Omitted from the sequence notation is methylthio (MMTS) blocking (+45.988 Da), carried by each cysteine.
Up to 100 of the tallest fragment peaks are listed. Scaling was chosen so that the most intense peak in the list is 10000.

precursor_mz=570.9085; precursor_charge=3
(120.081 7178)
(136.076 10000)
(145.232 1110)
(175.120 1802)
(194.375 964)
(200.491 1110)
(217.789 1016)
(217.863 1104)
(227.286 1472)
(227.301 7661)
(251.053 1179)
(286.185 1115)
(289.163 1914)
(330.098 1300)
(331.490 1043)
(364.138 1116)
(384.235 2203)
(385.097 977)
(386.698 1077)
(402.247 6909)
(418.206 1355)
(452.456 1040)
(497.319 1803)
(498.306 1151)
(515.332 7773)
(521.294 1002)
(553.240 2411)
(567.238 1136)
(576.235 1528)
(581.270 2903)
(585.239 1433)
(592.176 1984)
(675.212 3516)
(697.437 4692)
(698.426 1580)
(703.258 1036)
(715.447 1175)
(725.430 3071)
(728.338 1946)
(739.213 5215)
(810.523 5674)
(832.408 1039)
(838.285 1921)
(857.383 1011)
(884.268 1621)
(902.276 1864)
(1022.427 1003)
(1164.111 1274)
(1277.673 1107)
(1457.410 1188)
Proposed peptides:
  TCILDDFEFYENR, probability 99%
Molecular formula: C75H107N17O25S2; Calculated monoisotopic mass: 1709.7065 Da; Mass error: -1.7 ppm; Matched intensity: 26%; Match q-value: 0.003
Explained peaks:
m/z 175.120: y1
m/z 289.163: y2
m/z 418.206: y3
m/z 581.270: y4
m/z 728.338: y5
m/z 857.383: y6
m/z 251.053: b2
m/z 364.138: b3
m/z 120.081: imm. F
m/z 136.076: imm. Y

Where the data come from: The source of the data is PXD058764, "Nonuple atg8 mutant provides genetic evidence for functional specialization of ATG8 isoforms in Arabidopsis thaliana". Species: Arabidopsis thaliana. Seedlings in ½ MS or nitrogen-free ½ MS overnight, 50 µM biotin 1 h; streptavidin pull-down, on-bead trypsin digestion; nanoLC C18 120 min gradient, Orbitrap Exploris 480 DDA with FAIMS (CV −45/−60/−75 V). Recorded for this sample: strain: Col-0; material: seedlings, 7-day-old; extract: streptavidin pull-down of biotinylated proteins, on-bead trypsin digest. The digestion used trypsin. Measured on Orbitrap Exploris 480 (HCD).